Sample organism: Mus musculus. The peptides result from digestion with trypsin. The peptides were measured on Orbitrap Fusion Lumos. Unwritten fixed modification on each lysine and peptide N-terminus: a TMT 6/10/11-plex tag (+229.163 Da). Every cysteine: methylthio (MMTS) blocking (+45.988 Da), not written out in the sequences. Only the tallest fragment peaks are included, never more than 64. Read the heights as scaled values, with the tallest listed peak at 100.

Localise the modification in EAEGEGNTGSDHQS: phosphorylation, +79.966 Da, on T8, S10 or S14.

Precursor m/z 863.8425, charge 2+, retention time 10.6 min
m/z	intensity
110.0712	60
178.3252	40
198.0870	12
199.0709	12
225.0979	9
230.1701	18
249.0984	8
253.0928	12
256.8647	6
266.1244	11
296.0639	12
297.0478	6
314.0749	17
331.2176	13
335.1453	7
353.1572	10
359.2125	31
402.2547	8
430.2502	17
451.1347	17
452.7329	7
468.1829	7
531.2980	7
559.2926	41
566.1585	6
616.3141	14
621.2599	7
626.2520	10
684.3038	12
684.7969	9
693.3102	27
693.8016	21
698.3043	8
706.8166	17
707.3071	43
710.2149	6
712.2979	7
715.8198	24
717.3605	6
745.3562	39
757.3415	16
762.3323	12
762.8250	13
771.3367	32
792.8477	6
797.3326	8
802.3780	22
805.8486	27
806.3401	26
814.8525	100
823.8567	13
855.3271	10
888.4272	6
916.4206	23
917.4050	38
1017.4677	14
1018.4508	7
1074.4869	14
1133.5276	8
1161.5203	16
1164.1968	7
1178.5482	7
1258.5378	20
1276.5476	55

Result: site S14, EAEGEGNTGSDHQS[+79.9663]. Placement on S14 fits b12(2+) at 707.3071, b13(2+) at 771.3367 and b11 at 1276.5476; placement on S10 does not. On the basis of b12(2+) at 707.3071, b13(2+) at 771.3367 and b11 at 1276.5476, the site that fits is S14, not T8.

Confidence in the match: 99%
Fragment matches: 314.0749: y2, 451.1347: y3, 566.1585: y4, 710.2149: y6, 359.2125: b1, 430.2502: b2, 559.2926: b3, 616.3141: b4, 745.3562: b5, 802.3780: b6, 916.4206: b7, 1017.4677: b8, 1074.4869: b9, 1161.5203: b10, 1276.5476: b11, 707.3071: b12(2+), 771.3367: b13(2+), 296.0639: y2-H2O, 297.0478: y2-NH3, 353.1572: y3-H3PO4, 468.1829: y4-H3PO4, 1258.5378: b11-H2O, 698.3043: b12-H2O(2+), 762.3323: b13-H2O(2+), 762.8250: b13-NH3(2+), 331.2176: a1, 402.2547: a2, 531.2980: a3, 717.3605: a5, 888.4272: a7, 1133.5276: a10, 814.8525: p-H3PO4(2+), 855.3271: p-NH3(2+), 225.0979: int. DH-CO, 253.0928: int. DH, 266.1244: int. HQ, 110.0712: imm. H, 230.1701: whole tag